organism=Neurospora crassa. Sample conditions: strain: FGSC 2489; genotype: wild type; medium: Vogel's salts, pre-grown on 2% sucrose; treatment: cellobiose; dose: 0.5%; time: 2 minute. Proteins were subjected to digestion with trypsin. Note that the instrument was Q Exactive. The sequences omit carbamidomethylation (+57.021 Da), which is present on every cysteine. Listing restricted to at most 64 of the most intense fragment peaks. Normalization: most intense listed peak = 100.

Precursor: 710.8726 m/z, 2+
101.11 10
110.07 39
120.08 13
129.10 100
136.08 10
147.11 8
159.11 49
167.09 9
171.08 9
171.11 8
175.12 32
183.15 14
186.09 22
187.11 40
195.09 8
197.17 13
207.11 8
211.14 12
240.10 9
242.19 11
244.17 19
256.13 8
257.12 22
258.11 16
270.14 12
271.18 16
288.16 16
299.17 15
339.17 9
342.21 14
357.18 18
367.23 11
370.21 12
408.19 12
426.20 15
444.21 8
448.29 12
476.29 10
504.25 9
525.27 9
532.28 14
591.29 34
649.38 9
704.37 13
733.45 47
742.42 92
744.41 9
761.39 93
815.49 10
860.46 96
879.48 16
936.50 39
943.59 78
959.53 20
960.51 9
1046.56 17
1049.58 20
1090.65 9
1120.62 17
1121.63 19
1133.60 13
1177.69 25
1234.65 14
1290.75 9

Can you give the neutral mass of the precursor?
It is 1419.731 Da, since (m/z − 1.00728) × 2 gives that value.

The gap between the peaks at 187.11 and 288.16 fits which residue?
Peak-to-peak difference 101.05; matches threonine (T), residue mass 101.05.

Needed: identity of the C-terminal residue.
Arginine, symbol R.

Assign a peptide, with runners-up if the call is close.
SVTSSVVGLSNGSAR
Confidence: 0.99
Competing matches: n/a

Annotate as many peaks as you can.
175.12  y1+
504.25  y5+
591.29  y6+
704.37  y7+
761.39  y8+
860.46  y9+
959.53  y10+
1046.56  y11+
1133.60  y12+
1234.65  y13+
187.11  b2+
288.16  b3+
270.14  b3-H2O+
357.18  b4-H2O+
444.21  b5-H2O+
159.11  a2+

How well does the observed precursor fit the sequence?
We calculate m/z 710.8732, so the error is -0.8 ppm.

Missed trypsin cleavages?
No site was missed.